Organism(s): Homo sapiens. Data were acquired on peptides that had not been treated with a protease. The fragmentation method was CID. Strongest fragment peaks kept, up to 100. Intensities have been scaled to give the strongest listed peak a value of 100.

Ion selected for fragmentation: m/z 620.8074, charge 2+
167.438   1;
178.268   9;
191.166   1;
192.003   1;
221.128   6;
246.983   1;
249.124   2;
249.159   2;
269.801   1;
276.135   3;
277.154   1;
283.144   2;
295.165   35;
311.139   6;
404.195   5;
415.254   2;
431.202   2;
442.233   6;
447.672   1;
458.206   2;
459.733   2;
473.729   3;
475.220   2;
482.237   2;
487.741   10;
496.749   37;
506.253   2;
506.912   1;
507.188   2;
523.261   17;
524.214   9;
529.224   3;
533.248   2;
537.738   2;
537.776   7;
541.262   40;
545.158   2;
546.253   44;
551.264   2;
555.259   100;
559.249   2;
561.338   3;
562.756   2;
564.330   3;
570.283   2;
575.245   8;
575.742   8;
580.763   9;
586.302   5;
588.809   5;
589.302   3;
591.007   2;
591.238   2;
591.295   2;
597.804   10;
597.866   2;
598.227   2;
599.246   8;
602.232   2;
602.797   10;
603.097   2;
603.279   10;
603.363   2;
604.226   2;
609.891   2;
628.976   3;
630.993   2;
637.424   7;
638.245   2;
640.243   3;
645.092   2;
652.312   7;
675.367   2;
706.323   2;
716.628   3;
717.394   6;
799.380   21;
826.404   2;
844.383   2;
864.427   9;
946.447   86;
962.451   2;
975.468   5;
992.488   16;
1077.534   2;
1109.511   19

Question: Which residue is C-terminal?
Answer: Leucine or isoleucine (L/I).

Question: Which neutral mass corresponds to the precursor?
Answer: Mass (neutral) 1239.600 Da, computed as (m/z − 1.00728) × 2.

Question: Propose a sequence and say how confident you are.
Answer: TFQM(+15.99)KFFYI
Confidence: very high, 99%
Also possible: none

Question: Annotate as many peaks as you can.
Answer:
295.165	y2+
442.233	y3+
589.302	y4+
717.394	y5+
864.427	y6+
992.488	y7+
496.749	y7++
570.283	y8++
249.124	b2+
524.214	b4+
652.312	b5+
799.380	b6+
946.447	b7+
473.729	b7++
1109.511	b8+
555.259	b8++
277.154	y2-H2O+
975.468	y7-NH3+
507.188	b4-NH3+
546.253	b8-H2O++
221.128	a2+
588.809	parent-CH4SO++
276.135	int(FQ)
283.144	int(FY-CO)
311.139	int(FY)
404.195	int(QM(+15.99)K)
458.206	int(FFY)
551.264	int(FQM(+15.99)K)
586.302	int(KFFY)